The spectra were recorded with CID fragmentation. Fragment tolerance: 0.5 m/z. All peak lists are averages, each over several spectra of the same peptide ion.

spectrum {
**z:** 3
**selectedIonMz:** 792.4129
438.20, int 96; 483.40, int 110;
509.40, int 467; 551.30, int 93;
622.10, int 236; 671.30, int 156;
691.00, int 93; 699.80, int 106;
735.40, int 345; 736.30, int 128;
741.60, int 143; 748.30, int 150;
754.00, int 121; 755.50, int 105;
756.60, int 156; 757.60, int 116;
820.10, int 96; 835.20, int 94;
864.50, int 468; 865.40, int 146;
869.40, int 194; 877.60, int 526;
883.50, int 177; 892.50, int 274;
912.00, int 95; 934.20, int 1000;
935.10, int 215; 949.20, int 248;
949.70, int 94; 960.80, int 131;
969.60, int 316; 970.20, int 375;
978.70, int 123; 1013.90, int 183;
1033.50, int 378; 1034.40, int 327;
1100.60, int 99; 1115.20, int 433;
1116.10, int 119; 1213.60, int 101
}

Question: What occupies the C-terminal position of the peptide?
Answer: Lysine, K.

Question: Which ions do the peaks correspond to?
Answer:
  438.20 y3
  509.40 y4
  622.10 y5
  671.30 b12++
  691.00 b13-H2O++
  699.80 b13++
  735.40 y6
  736.30 y6 iso1
  756.60 b14++
  864.50 y7
  865.40 y7 iso1
  877.60 b16++
  883.50 y16-H2O++
  892.50 y16++
  934.20 b17++
  949.20 y17++
  969.60 b18++
  1013.90 y18++
  1033.50 b19++
  1100.60 b10
  1115.20 b20++
  1213.60 b11

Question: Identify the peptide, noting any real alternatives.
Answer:
* YGEELNVTHGIQGLELLAQYK - near certain, 99%

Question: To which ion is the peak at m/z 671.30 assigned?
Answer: m/z 671.30 = b12++; the first 12 residues (YGEELNVTHGIQ), charge 2+.

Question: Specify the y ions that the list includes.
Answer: y3, y4, y5, y6, y7, y16, y17 and y18.

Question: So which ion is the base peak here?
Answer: The identity of the m/z 934.20 peak is b17++: the first 17 residues (YGEELNVTHGIQGLELL), charge 2+.